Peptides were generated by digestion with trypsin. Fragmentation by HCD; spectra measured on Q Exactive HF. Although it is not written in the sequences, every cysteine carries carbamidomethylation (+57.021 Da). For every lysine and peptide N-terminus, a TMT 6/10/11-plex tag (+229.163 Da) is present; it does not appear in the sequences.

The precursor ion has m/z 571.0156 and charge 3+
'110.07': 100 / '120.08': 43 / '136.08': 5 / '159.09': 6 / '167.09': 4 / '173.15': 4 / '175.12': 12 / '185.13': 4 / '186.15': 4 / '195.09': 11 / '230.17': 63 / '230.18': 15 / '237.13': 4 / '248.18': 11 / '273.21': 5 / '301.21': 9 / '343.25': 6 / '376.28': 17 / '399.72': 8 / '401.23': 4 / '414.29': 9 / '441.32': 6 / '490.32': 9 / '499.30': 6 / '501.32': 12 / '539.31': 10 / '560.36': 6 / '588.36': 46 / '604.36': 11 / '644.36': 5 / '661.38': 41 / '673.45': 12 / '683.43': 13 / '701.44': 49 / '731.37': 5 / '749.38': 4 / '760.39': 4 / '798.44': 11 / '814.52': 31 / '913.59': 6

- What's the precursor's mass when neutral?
  1710.025 Da. Working: subtract the proton mass 1.00728 from the m/z, then multiply by 3.

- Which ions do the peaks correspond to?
  110.07  H immonium
167.09  internal HG-CO
195.09  internal HG
230.17  intact tag
237.13  internal VH
273.21  a1
301.21  b1
376.28  y1
399.72  y5++
414.29  b2
490.32  y2
501.32  b3
560.36  a4
588.36  b4
604.36  y3
644.36  y4-NH3
661.38  y4
673.45  a5
683.43  b5-H2O
701.44  b5
798.44  y5
814.52  b6
913.59  b7

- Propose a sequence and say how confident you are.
  1. ALSSLLVHGNNK: very high, 99%

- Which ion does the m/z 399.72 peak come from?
  m/z 399.72 is identified as y5++, representing the last 5 residues (HGNNK), charge 2+.

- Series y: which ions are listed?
  y1, y2, y3, y4 and y5.

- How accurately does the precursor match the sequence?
  Error +3.3 ppm vs. calculated m/z 571.0137.